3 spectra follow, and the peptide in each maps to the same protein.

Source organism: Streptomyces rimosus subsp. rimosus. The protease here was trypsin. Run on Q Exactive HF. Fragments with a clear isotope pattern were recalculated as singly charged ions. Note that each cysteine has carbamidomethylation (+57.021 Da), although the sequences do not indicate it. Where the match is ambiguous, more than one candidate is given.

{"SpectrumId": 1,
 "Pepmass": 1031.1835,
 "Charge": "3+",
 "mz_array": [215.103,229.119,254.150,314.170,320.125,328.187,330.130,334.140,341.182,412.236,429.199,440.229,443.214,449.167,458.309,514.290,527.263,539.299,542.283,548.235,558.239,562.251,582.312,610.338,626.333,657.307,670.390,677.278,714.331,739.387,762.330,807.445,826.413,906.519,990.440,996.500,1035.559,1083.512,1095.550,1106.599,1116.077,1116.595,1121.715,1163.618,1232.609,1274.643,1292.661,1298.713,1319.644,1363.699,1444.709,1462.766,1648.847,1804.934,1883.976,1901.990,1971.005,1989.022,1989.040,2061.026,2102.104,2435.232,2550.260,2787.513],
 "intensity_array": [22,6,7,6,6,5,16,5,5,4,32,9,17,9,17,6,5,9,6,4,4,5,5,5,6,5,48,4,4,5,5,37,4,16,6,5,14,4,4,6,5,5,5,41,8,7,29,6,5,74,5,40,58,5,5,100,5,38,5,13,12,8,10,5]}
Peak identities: 215.103 -> b(2), 229.119 -> internal DI, 254.150 -> internal PGV, 314.170 -> b(3), 320.125 -> internal DGF, 328.187 -> internal VDI, 330.130 -> internal DVD, 334.140 -> internal GFE, 341.182 -> internal SPGV, 429.199 -> b(4), 440.229 -> internal PGVW, 443.214 -> internal DVDI, 449.167 -> internal DGFE, 458.309 -> y(4), 514.290 -> a(5), 539.299 -> internal PGVWV, 542.283 -> b(5), 582.312 -> y(11)(2+), 610.338 -> internal PGVWVA, 657.307 -> b(6), 670.390 -> y(6), 714.331 -> b(7), 807.445 -> y(7), 906.519 -> y(8), 990.440 -> b(9), 1035.559 -> y(9), 1106.599 -> y(10), 1116.077 -> y(21)(2+), 1163.618 -> y(11), 1274.643 -> y(12)-H2O, 1292.661 -> y(12), 1363.699 -> y(13), 1462.766 -> y(14), 1648.847 -> y(15), 1804.934 -> y(17), 1883.976 -> y(18)-H2O, 1901.990 -> y(18), 1971.005 -> y(19)-H2O, 1989.022 -> y(19), 2102.104 -> y(20), 2435.232 -> y(23), 2550.260 -> y(24)
First choice: VDVDIDGFEISPGVWVAEGAEVHPDAVLR (near certain)

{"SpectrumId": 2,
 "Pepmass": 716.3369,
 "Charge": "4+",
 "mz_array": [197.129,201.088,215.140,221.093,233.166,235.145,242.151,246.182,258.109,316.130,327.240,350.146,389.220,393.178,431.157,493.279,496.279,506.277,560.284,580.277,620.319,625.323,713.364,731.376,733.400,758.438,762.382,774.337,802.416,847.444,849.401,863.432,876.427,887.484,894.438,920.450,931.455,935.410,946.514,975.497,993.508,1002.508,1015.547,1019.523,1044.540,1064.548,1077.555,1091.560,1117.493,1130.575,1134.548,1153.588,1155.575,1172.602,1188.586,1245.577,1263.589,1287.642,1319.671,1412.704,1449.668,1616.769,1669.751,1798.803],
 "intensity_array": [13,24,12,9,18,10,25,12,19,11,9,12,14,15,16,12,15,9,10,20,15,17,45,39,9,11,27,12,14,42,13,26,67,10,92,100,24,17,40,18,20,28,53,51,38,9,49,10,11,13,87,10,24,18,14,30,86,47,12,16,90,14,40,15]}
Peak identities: 197.129 -> internal PV, 201.088 -> internal AE, 221.093 -> internal YG, 246.182 -> y(2), 258.109 -> internal AEG, 316.130 -> internal WE, 431.157 -> internal WED, 493.279 -> b(5)-H2O, 496.279 -> y(4), 580.277 -> internal PVYGY, 625.323 -> y(5), 713.364 -> b(7)-H2O, 731.376 -> b(7), 762.382 -> y(6), 863.432 -> y(7), 876.427 -> b(8)-H2O, 894.438 -> b(8), 920.450 -> y(8), 975.497 -> b(9)-H2O, 993.508 -> b(9), 1019.523 -> y(9), 1064.548 -> b(10), 1134.548 -> y(10), 1245.577 -> y(11)-H2O, 1263.589 -> y(11), 1449.668 -> y(12), 1669.751 -> y(14), 1798.803 -> y(15)
First choice: EGKPVYGYVAEGYWEDVGTHESYVK (near certain)

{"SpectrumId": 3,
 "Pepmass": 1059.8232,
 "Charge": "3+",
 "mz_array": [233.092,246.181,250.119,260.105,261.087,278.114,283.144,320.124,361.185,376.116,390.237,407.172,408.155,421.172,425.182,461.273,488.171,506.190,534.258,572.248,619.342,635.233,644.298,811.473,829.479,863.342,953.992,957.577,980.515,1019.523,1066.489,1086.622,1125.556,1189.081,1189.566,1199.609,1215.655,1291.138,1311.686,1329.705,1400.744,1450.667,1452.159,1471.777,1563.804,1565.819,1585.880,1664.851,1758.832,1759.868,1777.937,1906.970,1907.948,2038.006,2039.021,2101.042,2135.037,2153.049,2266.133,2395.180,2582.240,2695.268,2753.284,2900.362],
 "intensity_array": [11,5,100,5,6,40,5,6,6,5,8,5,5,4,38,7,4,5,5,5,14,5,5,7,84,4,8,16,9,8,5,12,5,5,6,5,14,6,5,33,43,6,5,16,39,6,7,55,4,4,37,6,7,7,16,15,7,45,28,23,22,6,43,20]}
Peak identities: 246.181 -> y(2), 250.119 -> a(2), 260.105 -> b(2)-H2O, 261.087 -> b(2)-NH3, 278.114 -> b(2), 320.124 -> internal FGD, 376.116 -> internal DME, 390.237 -> y(4), 407.172 -> b(3)-H2O, 408.155 -> b(3)-NH3, 425.182 -> b(3), 461.273 -> y(5), 619.342 -> y(7), 811.473 -> y(9)-H2O, 829.479 -> y(9), 953.992 -> y(18)(2+), 957.577 -> y(10), 1019.523 -> y(19)(2+), 1086.622 -> y(11), 1189.081 -> y(22)-H2O(2+), 1189.566 -> y(22)-NH3(2+), 1215.655 -> y(12), 1311.686 -> y(13)-H2O, 1329.705 -> y(13), 1400.744 -> y(14), 1450.667 -> y(27)(2+), 1563.804 -> y(15), 1664.851 -> y(16), 1777.937 -> y(17), 1906.970 -> y(18), 2038.006 -> y(19), 2039.021 -> y(19) 13C, 2135.037 -> y(20)-H2O, 2153.049 -> y(20), 2266.133 -> y(21), 2395.180 -> y(22), 2753.284 -> y(26), 2900.362 -> y(27)
First choice: NYFGDGEELDMELTYANEEKPLGTAGSVK (near certain)

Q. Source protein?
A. D-glycero-alpha-D-manno-heptose 1-phosphate guanylyltransferase (hddC2, A0ABY3ZGF4).

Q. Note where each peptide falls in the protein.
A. NYFGDGEELDMELTYANEEKPLGTAGSVK (62-90), EGKPVYGYVAEGYWEDVGTHESYVK (203-227), VDVDIDGFEISPGVWVAEGAEVHPDAVLR (237-265).

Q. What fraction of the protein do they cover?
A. Out of 831 residues, 83; that is 10%.